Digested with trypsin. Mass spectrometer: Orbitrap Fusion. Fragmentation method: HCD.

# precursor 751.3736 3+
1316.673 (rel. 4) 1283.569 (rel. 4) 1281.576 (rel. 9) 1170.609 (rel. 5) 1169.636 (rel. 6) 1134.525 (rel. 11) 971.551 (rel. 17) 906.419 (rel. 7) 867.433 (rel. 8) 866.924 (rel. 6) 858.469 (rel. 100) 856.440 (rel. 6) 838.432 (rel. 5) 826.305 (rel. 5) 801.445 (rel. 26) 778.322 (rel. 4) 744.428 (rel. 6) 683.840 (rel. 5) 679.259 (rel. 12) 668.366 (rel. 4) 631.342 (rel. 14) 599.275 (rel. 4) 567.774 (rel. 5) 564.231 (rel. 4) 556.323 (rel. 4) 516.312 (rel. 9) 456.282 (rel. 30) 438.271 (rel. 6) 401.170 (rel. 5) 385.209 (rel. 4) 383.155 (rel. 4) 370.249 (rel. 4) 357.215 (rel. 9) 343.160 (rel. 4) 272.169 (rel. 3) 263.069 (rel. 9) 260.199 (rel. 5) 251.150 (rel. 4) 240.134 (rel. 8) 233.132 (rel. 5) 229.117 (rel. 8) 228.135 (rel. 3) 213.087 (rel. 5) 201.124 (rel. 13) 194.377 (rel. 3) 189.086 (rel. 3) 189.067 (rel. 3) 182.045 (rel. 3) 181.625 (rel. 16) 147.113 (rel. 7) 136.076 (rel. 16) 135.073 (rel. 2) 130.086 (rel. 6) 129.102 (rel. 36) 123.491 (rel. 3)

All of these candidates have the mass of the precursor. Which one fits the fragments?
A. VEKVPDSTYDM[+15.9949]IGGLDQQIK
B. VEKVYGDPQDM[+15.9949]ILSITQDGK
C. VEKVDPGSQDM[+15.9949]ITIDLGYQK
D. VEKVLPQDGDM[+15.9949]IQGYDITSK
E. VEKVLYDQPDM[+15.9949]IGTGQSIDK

It is A, VEKVPDSTYDM[+15.9949]IGGLDQQIK.

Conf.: very strong
Peak annotations:
m/z 147.113: y1
m/z 260.199: y2
m/z 516.312: y4
m/z 631.342: y5
m/z 744.428: y6
m/z 801.445: y7
m/z 858.469: y8
m/z 971.551: y9
m/z 229.117: b2
m/z 357.215: b3
m/z 456.282: b4
m/z 668.366: b6
m/z 856.440: b8
m/z 1134.525: b10
m/z 567.774: b10²⁺
m/z 1281.576: b11
m/z 129.102: y1-H2O
m/z 130.086: y1-NH3
m/z 438.271: b4-H2O
m/z 838.432: b8-H2O
m/z 201.124: a2
m/z 189.086: internal ST
m/z 213.087: internal PD
m/z 228.135: internal IGG
m/z 263.069: internal DM[+15.9949]
m/z 343.160: internal GGLD
m/z 401.170: internal PDST
m/z 564.231: internal PDSTY
m/z 679.259: internal PDSTYD
m/z 136.076: immonium Y